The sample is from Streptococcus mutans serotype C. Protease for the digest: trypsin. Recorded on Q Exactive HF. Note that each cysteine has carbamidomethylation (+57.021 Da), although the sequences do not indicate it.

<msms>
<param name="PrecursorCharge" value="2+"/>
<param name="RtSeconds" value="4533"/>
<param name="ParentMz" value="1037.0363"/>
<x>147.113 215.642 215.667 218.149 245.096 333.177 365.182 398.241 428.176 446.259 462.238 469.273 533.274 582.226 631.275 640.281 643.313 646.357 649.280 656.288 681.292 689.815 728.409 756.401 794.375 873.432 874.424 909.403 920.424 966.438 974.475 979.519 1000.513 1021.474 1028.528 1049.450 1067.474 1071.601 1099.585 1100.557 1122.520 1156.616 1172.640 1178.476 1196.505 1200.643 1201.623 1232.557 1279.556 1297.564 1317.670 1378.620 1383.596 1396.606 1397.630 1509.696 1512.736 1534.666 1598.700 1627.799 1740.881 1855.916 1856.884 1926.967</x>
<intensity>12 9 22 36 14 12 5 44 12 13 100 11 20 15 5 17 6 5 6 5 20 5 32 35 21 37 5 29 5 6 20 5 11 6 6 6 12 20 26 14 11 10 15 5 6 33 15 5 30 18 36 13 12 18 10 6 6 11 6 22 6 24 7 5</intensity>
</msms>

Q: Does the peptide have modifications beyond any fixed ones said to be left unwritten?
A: No.

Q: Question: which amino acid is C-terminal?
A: Lysine (K).

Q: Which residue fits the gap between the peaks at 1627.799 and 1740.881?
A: Gap: 113.082 | Match: leucine or isoleucine (L/I) | Residue mass: 113.084

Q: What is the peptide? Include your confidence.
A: DRSVANIPFVTPSQDLDAK (confidence 0.99)

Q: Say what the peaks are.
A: int VANI = 398.24, y8 = 873.43, y2 = 218.15, y12 = 1317.67, b7 = 756.40, b11 = 1200.64, b10 = 1099.59, b17 = 1855.92, b15 = 1627.80, y9 = 974.48, a11 = 1172.64, y4 = 446.26, y1 = 147.11, int PSQD = 428.18, y3 = 333.18, b9 = 1000.51, b16 = 1740.88, parent-17(2+) = 1028.53, b6 = 643.31, int PSQDLD = 656.29, b18 = 1926.97, y18(2+) = 979.52

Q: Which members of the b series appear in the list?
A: b6, b7, b9, b10, b11, b15, b16, b17 and b18.